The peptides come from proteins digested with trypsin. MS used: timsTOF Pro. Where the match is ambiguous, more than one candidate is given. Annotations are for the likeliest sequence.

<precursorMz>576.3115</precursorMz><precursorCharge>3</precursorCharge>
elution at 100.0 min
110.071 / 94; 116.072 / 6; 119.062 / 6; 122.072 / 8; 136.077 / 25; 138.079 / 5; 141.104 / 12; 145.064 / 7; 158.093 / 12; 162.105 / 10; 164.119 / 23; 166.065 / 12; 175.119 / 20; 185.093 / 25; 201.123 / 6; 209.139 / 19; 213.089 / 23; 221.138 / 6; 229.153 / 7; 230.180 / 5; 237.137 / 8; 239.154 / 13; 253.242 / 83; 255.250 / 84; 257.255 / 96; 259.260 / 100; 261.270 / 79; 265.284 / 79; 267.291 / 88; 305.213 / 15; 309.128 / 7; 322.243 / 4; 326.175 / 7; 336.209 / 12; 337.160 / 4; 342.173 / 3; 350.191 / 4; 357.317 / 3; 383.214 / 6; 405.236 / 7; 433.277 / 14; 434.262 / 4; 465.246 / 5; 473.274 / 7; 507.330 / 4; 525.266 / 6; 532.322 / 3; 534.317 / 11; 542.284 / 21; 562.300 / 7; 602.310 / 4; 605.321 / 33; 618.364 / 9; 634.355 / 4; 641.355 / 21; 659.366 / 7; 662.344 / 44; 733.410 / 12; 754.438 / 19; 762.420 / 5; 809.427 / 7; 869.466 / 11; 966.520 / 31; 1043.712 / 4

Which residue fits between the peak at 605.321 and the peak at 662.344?
Gap of 57.023 observed, consistent with residue mass 57.021 for glycine (G).

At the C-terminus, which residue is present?
Arginine [R].

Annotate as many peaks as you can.
175.119 y1 +R, 542.284 y4 +HVM, 641.355 y5 +V, 754.438 y6 +L, 869.466 y7 +D, 966.520 y8 +P, 433.277 b1 +(tmtpro)-Q, 605.321 b3 +GD, 662.344 b4 +G, 158.093 y1-NH3, 465.246 internal DLVH, 562.300 internal PDLVH, 110.071 imm. H, 305.213 intact tag

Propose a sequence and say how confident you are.
(tmtpro)-QGDGVPDLVHVMR
Conf.: 99%